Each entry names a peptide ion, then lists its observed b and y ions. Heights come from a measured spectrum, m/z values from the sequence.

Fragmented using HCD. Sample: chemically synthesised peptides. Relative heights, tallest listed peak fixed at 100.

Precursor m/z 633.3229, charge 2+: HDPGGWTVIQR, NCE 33
peak_mz=1013.553 int=100 id=y9
peak_mz=253.093 int=96 id=b2
peak_mz=1128.580 int=7 id=y10
peak_mz=916.500 int=6 id=y8
peak_mz=507.280 int=5 id=y9 2+
peak_mz=616.378 int=4 id=y5
peak_mz=175.119 int=4 id=y1
peak_mz=859.478 int=3 id=y7
peak_mz=802.457 int=2 id=y6
peak_mz=416.262 int=2 id=y3
peak_mz=515.330 int=2 id=y4
peak_mz=303.178 int=2 id=y2
peak_mz=564.793 int=1 id=y10 2+
peak_mz=850.384 int=1 id=b8
peak_mz=464.189 int=1 id=b5
peak_mz=407.167 int=1 id=b4
peak_mz=963.468 int=1 id=b9
peak_mz=650.268 int=1 id=b6
peak_mz=751.316 int=1 id=b7
peak_mz=350.146 int=1 id=b3
peak_mz=1091.527 int=1 id=b10

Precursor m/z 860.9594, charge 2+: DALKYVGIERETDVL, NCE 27
peak_mz=860.488 int=100 id=b8
peak_mz=1031.537 int=5 id=y9
peak_mz=745.878 int=5 id=b13 2+
peak_mz=1293.668 int=4 id=y11
peak_mz=1130.605 int=4 id=y10
peak_mz=795.412 int=4 id=b14 2+
peak_mz=591.314 int=3 id=b5
peak_mz=711.385 int=3 id=y12 2+
peak_mz=690.382 int=2 id=b6
peak_mz=300.155 int=1 id=b3
peak_mz=803.446 int=1 id=y14 2+
peak_mz=187.071 int=1 id=b2
peak_mz=573.319 int=1 id=b10 2+
peak_mz=688.364 int=1 id=b12 2+
peak_mz=428.250 int=1 id=b4
peak_mz=767.927 int=1 id=y13 2+
peak_mz=974.515 int=1 id=y8
peak_mz=732.389 int=1 id=y6
peak_mz=747.404 int=1 id=b7
peak_mz=132.102 int=1 id=y1

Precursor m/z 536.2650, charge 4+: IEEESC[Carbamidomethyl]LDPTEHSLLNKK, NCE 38
peak_mz=583.830 int=100 id=y10 2+
peak_mz=243.134 int=33 id=b2
peak_mz=147.113 int=24 id=y1
peak_mz=501.219 int=21 id=b4
peak_mz=702.451 int=21 id=y6
peak_mz=372.177 int=19 id=b3
peak_mz=641.344 int=19 id=y11 2+
peak_mz=535.304 int=19 id=y9 2+
peak_mz=839.510 int=17 id=y7
peak_mz=389.251 int=13 id=y3
peak_mz=420.259 int=13 id=y7 2+
peak_mz=275.208 int=12 id=y2
peak_mz=502.335 int=10 id=y4
peak_mz=968.552 int=9 id=y8
peak_mz=389.556 int=9 id=y10 3+
peak_mz=588.251 int=9 id=b5
peak_mz=615.419 int=7 id=y5
peak_mz=1069.600 int=7 id=y9
peak_mz=484.780 int=6 id=y8 2+
peak_mz=748.282 int=6 id=b6
peak_mz=697.886 int=4 id=y12 2+
peak_mz=1166.653 int=3 id=y10
peak_mz=1281.680 int=2 id=y11

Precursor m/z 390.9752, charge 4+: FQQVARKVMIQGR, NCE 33
peak_mz=360.199 int=100 id=y3
peak_mz=473.283 int=66 id=y4
peak_mz=579.350 int=54 id=y10 2+
peak_mz=604.324 int=52 id=y5
peak_mz=529.816 int=50 id=y9 2+
peak_mz=232.140 int=45 id=y2
peak_mz=175.119 int=33 id=y1
peak_mz=276.134 int=14 id=b2
peak_mz=643.380 int=12 id=y11 2+
peak_mz=703.392 int=9 id=y6
peak_mz=494.298 int=8 id=y8 2+
peak_mz=386.569 int=6 id=y10 3+
peak_mz=416.247 int=5 id=y7 2+
peak_mz=831.487 int=5 id=y7
peak_mz=479.285 int=3 id=b8 2+
peak_mz=237.145 int=3 id=y4 2+
peak_mz=404.193 int=3 id=b3
peak_mz=353.547 int=2 id=y9 3+
peak_mz=429.751 int=2 id=b7 2+
peak_mz=429.256 int=1 id=y11 3+
peak_mz=858.494 int=1 id=b7
peak_mz=544.805 int=1 id=b9 2+
peak_mz=471.942 int=1 id=y12 3+
peak_mz=180.603 int=1 id=y3 2+
peak_mz=957.563 int=1 id=b8
peak_mz=730.399 int=1 id=b6
peak_mz=352.200 int=1 id=y6 2+

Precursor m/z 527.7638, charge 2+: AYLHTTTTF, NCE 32
peak_mz=166.086 int=100 id=y1
peak_mz=267.134 int=28 id=y2
peak_mz=586.298 int=20 id=b5
peak_mz=485.251 int=17 id=b4
peak_mz=687.346 int=11 id=b6
peak_mz=235.108 int=11 id=b2
peak_mz=788.394 int=9 id=b7
peak_mz=820.420 int=3 id=y7
peak_mz=707.336 int=2 id=y6
peak_mz=348.192 int=1 id=b3
peak_mz=983.483 int=1 id=y8